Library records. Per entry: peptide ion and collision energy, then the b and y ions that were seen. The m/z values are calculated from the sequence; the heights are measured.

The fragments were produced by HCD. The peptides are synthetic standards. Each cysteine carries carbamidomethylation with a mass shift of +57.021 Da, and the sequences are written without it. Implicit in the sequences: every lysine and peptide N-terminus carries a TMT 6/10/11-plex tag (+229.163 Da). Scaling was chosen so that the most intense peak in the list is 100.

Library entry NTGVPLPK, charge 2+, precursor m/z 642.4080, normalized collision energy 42
(344.2131,20) b(1)
(376.2757,12) y(1)
(445.2608,12) b(2)
(473.3285,100) y(2)
(502.2823,48) b(3)
(586.4125,4) y(3)
(601.3507,31) b(4)
(683.4653,18) y(4)
(698.4034,3) b(5)
(811.4875,4) b(6)

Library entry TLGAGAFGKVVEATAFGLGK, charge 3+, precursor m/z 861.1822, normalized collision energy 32
(331.2179,33) b(1)
(376.2757,20) y(1)
(433.2972,51) y(2)
(444.3019,27) b(2)
(501.3234,9) b(3)
(546.3813,16) y(3)
(572.3605,15) b(4)
(603.4027,59) y(4)
(629.3820,10) b(5)
(631.3871,44) b(9)^2
(680.9213,64) b(10)^2
(700.4191,13) b(6)
(730.4555,70) b(11)^2
(750.4711,47) y(5)
(794.9768,100) b(12)^2
(821.5082,33) y(6)
(830.4954,65) b(13)^2
(847.4875,16) b(7)
(868.0295,20) y(13)^2
(881.0192,54) b(14)^2
(916.5377,59) b(15)^2
(922.5559,34) y(7)
(941.5638,12) y(14)^2
(977.0823,8) y(15)^2
(990.0720,33) b(16)^2
(993.5930,25) y(8)
(1005.5930,18) y(16)^2
(1018.5827,26) b(17)^2
(1041.1116,4) y(17)^2
(1069.6223,35) y(18)^2
(1075.1248,21) b(18)^2
(1103.6355,6) b(19)^2
(1122.6356,22) y(9)
(1126.1644,25) y(19)^2
(1221.7041,15) y(10)
(1320.7725,10) y(11)

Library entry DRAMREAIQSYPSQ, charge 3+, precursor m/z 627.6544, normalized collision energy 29
(147.0764,59) y(1)
(234.1084,29) y(2)
(331.1612,71) y(3)
(345.1971,12) b(1)
(586.8240,6) b(8)^2
(650.8533,18) b(9)^2
(694.3693,53) b(10)^2
(775.9010,100) b(11)^2
(867.9434,24) b(13)^2